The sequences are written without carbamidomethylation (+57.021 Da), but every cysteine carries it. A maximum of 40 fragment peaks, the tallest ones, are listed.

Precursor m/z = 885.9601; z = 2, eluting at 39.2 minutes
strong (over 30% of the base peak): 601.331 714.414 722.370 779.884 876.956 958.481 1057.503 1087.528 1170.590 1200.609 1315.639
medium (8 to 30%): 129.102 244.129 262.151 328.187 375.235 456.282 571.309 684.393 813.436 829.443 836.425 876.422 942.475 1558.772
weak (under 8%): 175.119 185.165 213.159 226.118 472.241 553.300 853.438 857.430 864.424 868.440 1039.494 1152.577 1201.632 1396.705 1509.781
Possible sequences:
1. VLDKDLEEDIPEISR [confident, 99%]
Monoisotopic mass: 1769.9047 Da; Precursor mass error: +0.5 ppm; Explained intensity: 93%; Bonds covered: 13 of 14; Neutral mass: 1769.906 Da; Order not fixed by the main ion series: P11-E12
Assignments: 175.119 -> y1, 185.165 -> a2, 213.159 -> b2, 244.129 -> internal DK, 262.151 -> y2, 328.187 -> b3, 375.235 -> y3, 456.282 -> b4, 472.241 -> internal LDKD, 553.300 -> b5-H2O, 571.309 -> b5, 601.331 -> y5, 684.393 -> b6, 714.414 -> y6, 722.370 -> y12^2+, 779.884 -> y13^2+, 813.436 -> b7, 829.443 -> y7, 836.425 -> y14^2+, 876.956 -> prec-H2O^2+, 942.475 -> b8, 958.481 -> y8, 1039.494 -> b9-H2O, 1057.503 -> b9, 1087.528 -> y9, 1152.577 -> b10-H2O, 1170.590 -> b10, 1200.609 -> y10, 1315.639 -> y11, 1509.781 -> b13, 1558.772 -> y13

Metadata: The sample: run type: standard. MS/MS fragmentation: HCD. Sample: chemically synthesised peptides.